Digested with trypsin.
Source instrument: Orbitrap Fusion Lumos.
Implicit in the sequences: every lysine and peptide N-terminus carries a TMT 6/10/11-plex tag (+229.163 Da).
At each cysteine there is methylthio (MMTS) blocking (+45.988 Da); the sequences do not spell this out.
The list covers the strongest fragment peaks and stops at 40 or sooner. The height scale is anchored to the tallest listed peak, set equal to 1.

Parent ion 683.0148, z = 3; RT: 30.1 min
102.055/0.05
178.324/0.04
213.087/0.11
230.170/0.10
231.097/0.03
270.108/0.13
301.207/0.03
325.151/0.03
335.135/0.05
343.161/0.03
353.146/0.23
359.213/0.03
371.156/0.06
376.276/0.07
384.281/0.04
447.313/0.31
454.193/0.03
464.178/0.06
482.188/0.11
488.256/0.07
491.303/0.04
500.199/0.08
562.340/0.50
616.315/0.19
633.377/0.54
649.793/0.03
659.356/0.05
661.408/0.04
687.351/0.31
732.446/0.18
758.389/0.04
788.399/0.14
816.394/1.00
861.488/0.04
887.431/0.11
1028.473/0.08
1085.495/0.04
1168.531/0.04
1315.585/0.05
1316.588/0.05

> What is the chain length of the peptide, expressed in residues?
It contains 15 residues.

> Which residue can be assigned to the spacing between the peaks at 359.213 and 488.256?
With a residue mass of 129.043, glutamate (E) matches the gap of 129.043.

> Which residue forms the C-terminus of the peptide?
Alanine (A)

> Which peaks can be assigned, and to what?
y2 = 447.313; y3 = 562.340; y4 = 633.377; y5 = 732.446; y6 = 861.488; b1 = 359.213; b2 = 488.256; b3 = 616.315; b4 = 687.351; b5 = 816.394; b7 = 1028.473; b8 = 1085.495; b10 = 1315.585; b9-H2O = 1168.531; a4 = 659.356; a5 = 788.399; PD internal = 213.087; TE internal = 231.097; PDG internal = 270.108; PDGT internal = 371.156; PDGTE internal = 500.199; Imm-E = 102.055; tag ion = 230.170; b10 M+1 = 1316.588

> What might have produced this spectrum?
EEQAEPDGTEVADKA (secure, 99%)

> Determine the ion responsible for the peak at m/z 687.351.
The m/z 687.351 peak is b4, meaning the first 4 residues (EEQA), charge 1+.